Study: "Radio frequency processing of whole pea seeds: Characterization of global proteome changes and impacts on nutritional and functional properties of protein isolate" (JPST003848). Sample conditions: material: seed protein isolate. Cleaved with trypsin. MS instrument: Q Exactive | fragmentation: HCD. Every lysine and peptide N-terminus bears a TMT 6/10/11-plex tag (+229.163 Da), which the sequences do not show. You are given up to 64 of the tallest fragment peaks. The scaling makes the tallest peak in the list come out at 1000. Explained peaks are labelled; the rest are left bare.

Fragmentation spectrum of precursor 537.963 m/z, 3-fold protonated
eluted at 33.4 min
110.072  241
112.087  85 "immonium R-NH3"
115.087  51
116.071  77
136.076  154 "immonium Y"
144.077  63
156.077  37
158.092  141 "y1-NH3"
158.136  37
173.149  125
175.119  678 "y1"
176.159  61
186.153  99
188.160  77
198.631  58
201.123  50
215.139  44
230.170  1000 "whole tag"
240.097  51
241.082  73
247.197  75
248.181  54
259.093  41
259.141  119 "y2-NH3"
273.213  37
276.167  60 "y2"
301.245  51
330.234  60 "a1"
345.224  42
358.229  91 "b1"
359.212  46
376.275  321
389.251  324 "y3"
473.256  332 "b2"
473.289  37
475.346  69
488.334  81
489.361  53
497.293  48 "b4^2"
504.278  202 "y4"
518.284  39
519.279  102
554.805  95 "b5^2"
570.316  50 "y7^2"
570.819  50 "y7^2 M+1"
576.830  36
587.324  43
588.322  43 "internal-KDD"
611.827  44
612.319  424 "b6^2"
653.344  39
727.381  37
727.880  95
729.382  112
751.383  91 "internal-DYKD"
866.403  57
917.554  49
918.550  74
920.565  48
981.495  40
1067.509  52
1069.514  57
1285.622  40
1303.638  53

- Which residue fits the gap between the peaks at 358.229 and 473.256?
  The difference is 115.027, which corresponds to aspartate (D), residue mass 115.027.

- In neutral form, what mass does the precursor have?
  1610.867 Da, obtained as 3 × (m/z − 1.00728).

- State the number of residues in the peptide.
  A total of 9 residues.

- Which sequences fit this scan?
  {"QDYKDDITR": "99%"}

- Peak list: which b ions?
  b1, b2, b4, b5 and b6.